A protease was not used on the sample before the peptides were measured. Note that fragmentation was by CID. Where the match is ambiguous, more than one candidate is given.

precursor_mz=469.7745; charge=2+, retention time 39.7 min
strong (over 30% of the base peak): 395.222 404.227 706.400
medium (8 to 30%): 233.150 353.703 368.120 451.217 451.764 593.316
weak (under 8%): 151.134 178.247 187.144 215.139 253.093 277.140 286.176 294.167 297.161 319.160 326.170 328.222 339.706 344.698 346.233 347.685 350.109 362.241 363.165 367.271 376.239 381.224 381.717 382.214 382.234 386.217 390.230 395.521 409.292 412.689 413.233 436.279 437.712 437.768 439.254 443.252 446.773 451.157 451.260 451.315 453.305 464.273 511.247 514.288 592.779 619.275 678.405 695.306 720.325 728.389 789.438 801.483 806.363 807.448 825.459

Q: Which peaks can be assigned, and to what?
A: [(233.15, "y2"), (346.23, "y3"), (801.48, "y7"), (294.17, "b2"), (464.27, "b4"), (593.32, "b5"), (297.16, "b5 2+"), (706.40, "b6"), (353.70, "b6 2+"), (807.45, "b7"), (404.23, "b7 2+"), (215.14, "y2-H2O"), (328.22, "y3-H2O"), (277.14, "b2-NH3"), (344.70, "b6-H2O 2+"), (789.44, "b7-H2O"), (395.22, "b7-H2O 2+"), (436.28, "a4"), (678.41, "a6")]

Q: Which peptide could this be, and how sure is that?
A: HRGIELTL, probability 0.99

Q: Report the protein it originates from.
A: Serine hydroxymethyltransferase, cytosolic (SHMT1, P34896), residues 426 to 433.

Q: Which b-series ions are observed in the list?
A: b2, b4, b5, b6 and b7.

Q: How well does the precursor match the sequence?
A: m/z (calc) = 469.7745; error = -0.1 ppm.